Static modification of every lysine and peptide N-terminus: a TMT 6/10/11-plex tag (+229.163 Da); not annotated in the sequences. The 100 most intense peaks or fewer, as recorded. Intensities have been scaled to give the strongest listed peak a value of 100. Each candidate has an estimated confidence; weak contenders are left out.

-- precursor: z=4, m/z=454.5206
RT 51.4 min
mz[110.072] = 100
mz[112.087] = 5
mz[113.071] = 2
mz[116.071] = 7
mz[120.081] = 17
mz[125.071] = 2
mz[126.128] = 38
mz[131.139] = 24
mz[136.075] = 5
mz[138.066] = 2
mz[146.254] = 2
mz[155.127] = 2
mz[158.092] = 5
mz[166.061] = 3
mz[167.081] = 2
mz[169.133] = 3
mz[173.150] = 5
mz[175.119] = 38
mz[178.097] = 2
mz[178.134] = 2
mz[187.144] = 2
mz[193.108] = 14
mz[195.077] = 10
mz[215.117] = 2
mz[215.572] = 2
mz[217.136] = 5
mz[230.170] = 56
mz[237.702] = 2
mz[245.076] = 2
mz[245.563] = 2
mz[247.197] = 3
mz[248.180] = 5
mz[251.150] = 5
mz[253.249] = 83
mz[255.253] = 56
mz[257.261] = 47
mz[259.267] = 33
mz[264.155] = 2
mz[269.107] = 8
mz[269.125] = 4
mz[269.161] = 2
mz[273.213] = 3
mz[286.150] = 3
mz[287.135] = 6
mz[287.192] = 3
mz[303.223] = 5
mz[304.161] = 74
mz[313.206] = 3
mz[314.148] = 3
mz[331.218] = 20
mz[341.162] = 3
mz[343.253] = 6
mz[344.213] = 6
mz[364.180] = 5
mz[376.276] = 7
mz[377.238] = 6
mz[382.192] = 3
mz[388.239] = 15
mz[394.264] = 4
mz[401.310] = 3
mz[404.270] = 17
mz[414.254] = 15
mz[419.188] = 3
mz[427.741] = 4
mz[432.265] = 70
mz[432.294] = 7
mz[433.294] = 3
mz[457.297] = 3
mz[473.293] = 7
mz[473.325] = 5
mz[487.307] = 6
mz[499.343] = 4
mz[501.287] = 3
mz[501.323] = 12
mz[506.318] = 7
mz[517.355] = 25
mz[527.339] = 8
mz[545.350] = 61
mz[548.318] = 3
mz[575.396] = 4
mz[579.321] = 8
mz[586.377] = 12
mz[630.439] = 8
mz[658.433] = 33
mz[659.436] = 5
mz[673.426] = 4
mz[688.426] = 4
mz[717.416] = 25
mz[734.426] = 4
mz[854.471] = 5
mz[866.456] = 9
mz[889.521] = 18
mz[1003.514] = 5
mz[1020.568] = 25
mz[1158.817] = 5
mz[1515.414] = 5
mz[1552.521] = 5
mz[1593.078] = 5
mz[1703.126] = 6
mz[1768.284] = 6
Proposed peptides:
1. TTLLHMLKDER - near certain, 99%
Modifications: only the fixed ones; Chemical formula: C74[13C]8H141N19[15N]2O22S; Precursor error: +2.4 ppm; Share of listed intensity explained: 57%; Stretches of unproven order: M6-K8
Ion assignments:
175.119,y1 +R
304.161,y2 +E
419.188,y3 +D
1020.568,y6 +MLK
579.321,y7^2 +H
331.218,b1 +T
432.265,b2 +T
545.350,b3 +L
658.433,b4 +L
158.092,y1-NH3
286.150,y2-H2O
287.135,y2-NH3
414.254,b2-H2O
527.339,b3-H2O
303.223,a1
404.270,a2
517.355,a3
630.439,a4
245.076,int. DE
251.150,int. LH
269.107,int. HM
382.192,int. LHM
473.293,int. KD
586.377,int. LKD
717.416,int. MLKD
110.072,immonium H
112.087,immonium R-NH3
230.170,whole tag
126.128,reporter
131.139,reporter
659.436,b4+i

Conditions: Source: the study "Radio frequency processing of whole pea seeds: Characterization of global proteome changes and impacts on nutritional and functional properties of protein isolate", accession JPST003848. Species of origin: Lathyrus oleraceus subsp. oleraceus. Recorded for this sample: material: seed protein isolate. Peptides were generated by digestion with trypsin. Tandem mass spectra were obtained on Q Exactive.